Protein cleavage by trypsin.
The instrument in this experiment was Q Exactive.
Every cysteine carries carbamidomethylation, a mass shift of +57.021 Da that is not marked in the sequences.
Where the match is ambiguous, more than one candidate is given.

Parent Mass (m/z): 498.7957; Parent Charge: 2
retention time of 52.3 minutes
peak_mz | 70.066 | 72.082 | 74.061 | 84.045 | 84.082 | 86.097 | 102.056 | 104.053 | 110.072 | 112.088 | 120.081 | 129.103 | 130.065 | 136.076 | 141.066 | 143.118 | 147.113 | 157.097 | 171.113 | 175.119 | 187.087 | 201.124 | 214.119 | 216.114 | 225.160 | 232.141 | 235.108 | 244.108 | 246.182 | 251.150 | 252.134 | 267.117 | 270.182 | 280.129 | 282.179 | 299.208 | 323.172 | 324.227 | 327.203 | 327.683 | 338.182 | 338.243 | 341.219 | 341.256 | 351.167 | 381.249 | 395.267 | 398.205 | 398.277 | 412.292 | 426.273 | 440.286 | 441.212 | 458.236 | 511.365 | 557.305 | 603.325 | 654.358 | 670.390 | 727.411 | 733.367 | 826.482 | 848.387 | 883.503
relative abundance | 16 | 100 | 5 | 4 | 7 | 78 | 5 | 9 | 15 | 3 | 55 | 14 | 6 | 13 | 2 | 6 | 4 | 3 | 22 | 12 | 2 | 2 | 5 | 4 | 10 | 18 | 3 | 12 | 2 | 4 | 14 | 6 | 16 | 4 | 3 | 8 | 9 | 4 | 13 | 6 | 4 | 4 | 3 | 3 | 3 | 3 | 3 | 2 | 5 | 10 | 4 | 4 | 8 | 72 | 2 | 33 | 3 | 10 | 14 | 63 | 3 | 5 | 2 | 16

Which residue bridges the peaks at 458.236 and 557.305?
The step is 99.069; valine (V) has residue mass 99.068 and matches it.

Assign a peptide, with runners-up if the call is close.
LGVGLVPEGR - 99%

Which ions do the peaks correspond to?
y1 175.119, y2 232.141, y4 458.236, y5 557.305, y6 670.390, y7 727.411, y8 826.482, y9 883.503, b2 171.113, b3 270.182, b4 327.203, b5 440.286, y4-NH3 441.212, a2 143.118, a4 299.208, a5 412.292, internal GV-CO 129.103, internal GV 157.097, internal GVG 214.119, immonium P 70.066, immonium V 72.082, immonium E-H2O 84.045, immonium L/I 86.097, immonium E 102.056, immonium R-NH3 112.088

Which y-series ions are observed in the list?
y1, y2, y4, y5, y6, y7, y8 and y9.

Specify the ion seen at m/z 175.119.
At m/z 175.119: y1, corresponding to the last residue (R), charge 1+.

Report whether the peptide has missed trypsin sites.
Missed sites: 0.